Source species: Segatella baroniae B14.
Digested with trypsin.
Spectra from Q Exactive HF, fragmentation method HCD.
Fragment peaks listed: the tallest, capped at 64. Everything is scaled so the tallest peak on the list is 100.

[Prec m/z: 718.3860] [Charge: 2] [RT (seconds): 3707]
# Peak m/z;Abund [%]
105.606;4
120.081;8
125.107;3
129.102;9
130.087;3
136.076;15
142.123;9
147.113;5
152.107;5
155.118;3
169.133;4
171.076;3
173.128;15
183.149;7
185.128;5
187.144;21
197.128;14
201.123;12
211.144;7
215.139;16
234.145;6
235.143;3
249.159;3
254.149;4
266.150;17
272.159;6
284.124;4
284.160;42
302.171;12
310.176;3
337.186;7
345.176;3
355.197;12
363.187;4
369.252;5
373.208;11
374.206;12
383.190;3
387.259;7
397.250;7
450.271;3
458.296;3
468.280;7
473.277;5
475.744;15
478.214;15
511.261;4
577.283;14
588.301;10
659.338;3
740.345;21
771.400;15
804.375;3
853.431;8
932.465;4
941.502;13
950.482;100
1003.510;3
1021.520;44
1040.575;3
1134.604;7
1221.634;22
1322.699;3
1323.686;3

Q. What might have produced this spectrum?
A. LTSIAPLYVDESK [firm]

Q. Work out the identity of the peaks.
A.
ion	m/z
y1+ +K	147.113
y2+ +S	234.145
y3+ +E	363.187
y4+ +D	478.214
y5+ +V	577.283
y6+ +Y	740.345
y7+ +L	853.431
y8+ +P	950.482
y8++	475.744
y9+ +A	1021.520
y9++	511.261
y10+ +I	1134.604
y11+ +S	1221.634
b2+ +LT	215.139
b3+ +S	302.171
y1-H2O+	129.102
y1-NH3+	130.087
y3-H2O+	345.176
y8-H2O+	932.465
y9-H2O+	1003.510
b2-H2O+	197.128
b3-H2O+	284.160
b5-H2O+	468.280
a2+	187.144
int. SI-CO	173.128
int. PL-CO	183.149
int. IA	185.128
int. SI	201.123
int. PL	211.144
int. SIA-H2O	254.149
int. SIA	272.159
int. TSIA	373.208
int. PLY	374.206
int. PLYV	473.277
int. PLYVD	588.301
imm(Y)	136.076

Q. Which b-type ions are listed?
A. b2 and b3.

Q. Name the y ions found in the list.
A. y1, y2, y3, y4, y5, y6, y7, y8, y9, y10 and y11.

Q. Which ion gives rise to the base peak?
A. The ion at m/z 950.482 is y8+, corresponding to the last 8 residues (PLYVDESK), charge 1+.

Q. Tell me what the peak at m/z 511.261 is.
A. Ion: y9++. m/z: 511.261. Corresponds to the last 9 residues (APLYVDESK), charge 2+.